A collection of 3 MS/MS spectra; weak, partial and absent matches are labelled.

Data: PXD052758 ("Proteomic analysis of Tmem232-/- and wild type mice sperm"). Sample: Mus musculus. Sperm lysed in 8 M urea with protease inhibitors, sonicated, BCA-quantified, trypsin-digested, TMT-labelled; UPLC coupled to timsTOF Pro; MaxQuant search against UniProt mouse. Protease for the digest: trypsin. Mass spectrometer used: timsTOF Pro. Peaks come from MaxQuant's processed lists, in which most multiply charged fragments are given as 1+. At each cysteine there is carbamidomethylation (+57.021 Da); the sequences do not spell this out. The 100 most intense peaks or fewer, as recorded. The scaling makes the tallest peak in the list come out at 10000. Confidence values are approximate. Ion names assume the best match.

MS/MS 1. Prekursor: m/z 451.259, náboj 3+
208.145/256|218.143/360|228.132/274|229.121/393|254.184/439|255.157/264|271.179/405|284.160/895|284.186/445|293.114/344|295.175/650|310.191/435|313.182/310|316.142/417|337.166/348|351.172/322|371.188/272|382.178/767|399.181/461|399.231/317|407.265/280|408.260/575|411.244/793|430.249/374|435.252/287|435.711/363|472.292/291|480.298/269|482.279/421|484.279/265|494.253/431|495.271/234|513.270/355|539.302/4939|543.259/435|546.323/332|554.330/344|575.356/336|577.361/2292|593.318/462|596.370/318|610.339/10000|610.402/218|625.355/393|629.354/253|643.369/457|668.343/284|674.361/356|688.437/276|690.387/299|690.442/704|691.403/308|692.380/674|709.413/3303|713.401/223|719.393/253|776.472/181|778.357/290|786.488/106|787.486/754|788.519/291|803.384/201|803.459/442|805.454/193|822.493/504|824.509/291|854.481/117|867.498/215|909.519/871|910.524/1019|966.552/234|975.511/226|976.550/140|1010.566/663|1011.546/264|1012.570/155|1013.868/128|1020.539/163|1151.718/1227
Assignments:
228.132: internal-VAG
229.121: b2
411.244: y3
482.279: y4
539.302: y5
593.318: y6-NH3
610.339: y6
625.355: b6-H2O
643.369: b6
692.380: y7-NH3
709.413: y7
805.454: y8-NH3
822.493: y8
909.519: y9
1010.566: y10
Rank 1: IDITSLVAGAVHR (confidence 99%)
Explained intensity: 49%
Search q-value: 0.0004
Source protein: Epididymal-specific lipocalin-5 (Lcn5, A2AJB7)

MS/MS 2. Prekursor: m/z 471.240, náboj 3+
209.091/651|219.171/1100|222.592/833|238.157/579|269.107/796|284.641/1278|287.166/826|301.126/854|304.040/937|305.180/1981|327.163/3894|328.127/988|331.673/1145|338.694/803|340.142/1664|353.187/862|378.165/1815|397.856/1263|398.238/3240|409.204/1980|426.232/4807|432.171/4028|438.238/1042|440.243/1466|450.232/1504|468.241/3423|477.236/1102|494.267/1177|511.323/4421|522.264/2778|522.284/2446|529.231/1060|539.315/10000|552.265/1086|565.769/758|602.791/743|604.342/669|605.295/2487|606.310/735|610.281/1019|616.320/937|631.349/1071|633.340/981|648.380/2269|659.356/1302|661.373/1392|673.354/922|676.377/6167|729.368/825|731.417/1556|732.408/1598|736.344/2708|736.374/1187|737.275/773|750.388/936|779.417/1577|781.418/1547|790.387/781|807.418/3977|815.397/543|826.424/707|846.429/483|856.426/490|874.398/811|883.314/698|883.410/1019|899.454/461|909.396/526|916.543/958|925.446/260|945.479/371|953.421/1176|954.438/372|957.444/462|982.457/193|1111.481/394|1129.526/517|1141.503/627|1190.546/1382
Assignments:
269.107: internal-HM
287.166: y3-H2O
301.126: internal-HY
305.180: y3
327.163: b3
338.694: b6++
398.238: a4
409.204: b4-NH3
426.232: b4
432.171: internal-MHY
450.232: y4-H2O
468.241: y4
511.323: a5
522.284: b5-NH3
539.315: b5
605.295: y5
648.380: a6
659.356: b6-NH3
676.377: b6
736.344: y6
779.417: a7
790.387: b7-NH3
807.418: b7
Rank 1: (+26.02)-KGDVLHMHYTGK (confidence 90%)
Explained intensity: 56%
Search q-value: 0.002
Source protein: Peptidyl-prolyl cis-trans isomerase FKBP2 (Fkbp2, P45878)

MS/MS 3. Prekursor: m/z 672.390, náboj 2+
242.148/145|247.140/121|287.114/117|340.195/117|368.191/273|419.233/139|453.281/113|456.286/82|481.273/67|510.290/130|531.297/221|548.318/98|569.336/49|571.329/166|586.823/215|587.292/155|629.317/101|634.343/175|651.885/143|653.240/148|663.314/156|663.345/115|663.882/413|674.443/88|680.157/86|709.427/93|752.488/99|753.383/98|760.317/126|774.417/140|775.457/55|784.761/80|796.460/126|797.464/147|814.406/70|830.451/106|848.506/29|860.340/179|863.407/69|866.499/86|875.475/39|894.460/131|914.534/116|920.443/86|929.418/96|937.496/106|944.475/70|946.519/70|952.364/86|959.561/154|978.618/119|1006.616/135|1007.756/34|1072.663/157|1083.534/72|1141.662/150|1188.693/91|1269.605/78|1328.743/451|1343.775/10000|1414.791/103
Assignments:
368.191: b3-NH3
481.273: b4-NH3
531.297: y4-NH3
548.318: y4
569.336: b5
663.882: p-NH3++
775.457: y6
796.460: b7
959.561: y8
1006.616: b9
1072.663: y9
1343.775: p
Rank 1: RDIIALNPLYR (confidence 75%)